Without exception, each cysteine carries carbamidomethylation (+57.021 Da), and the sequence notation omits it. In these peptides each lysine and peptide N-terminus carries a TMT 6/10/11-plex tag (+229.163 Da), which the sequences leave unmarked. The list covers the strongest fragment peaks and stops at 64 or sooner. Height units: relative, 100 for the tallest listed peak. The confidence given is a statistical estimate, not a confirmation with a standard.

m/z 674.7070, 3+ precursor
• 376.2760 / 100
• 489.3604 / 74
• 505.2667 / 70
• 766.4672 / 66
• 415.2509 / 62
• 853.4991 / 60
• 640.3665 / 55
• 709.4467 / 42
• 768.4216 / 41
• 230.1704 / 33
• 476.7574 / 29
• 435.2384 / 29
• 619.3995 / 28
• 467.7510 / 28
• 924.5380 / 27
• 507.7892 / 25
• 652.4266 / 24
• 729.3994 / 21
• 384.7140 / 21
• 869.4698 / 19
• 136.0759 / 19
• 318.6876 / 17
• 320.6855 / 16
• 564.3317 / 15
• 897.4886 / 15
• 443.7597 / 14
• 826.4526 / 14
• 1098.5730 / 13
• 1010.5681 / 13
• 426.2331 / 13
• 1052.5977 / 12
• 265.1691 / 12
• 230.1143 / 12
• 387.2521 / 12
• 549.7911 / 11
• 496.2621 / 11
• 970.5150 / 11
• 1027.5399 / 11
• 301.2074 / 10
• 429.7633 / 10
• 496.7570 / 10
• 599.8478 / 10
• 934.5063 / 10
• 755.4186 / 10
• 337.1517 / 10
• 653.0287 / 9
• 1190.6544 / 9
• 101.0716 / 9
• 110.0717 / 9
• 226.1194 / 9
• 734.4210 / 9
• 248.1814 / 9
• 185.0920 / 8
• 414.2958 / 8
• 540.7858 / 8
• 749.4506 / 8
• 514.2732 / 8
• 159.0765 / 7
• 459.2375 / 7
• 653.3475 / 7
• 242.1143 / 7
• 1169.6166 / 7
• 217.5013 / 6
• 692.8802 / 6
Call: GQPQQTTGAASGGYIK - confident, 99%
Chemical formula: C82[13C]8H146N22[15N]2O28; Matched intensity: 55%; Bond coverage: 13 of 15; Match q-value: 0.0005; From protein: Synaptosomal-associated protein 23 (Snap23, O70377); Taxon: Rattus norvegicus; Termini: one end was not made by the enzyme; Residues whose order the peaks leave open: G1-Q2, P3-Q4
Peaks accounted for: {"376.2760": "y1", "489.3604": "y2", "766.4672": "y5", "415.2509": "b2", "853.4991": "y6", "640.3665": "b4", "709.4467": "y4", "768.4216": "b5", "230.1704": "tag ion", "924.5380": "y7", "652.4266": "y3", "869.4698": "b6", "136.0759": "immonium Y", "1098.5730": "b9", "1052.5977": "y9", "230.1143": "internal QT", "387.2521": "a2", "970.5150": "b7", "1027.5399": "b8", "101.0716": "immonium Q", "226.1194": "internal QP", "159.0765": "internal TG", "1169.6166": "b10"}

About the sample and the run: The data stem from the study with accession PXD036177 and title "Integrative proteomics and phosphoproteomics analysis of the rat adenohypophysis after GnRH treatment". Biological source: Rattus norvegicus. Digestion of the proteins employed trypsin. The instrument was Q Exactive HF, and the fragmentation method was HCD.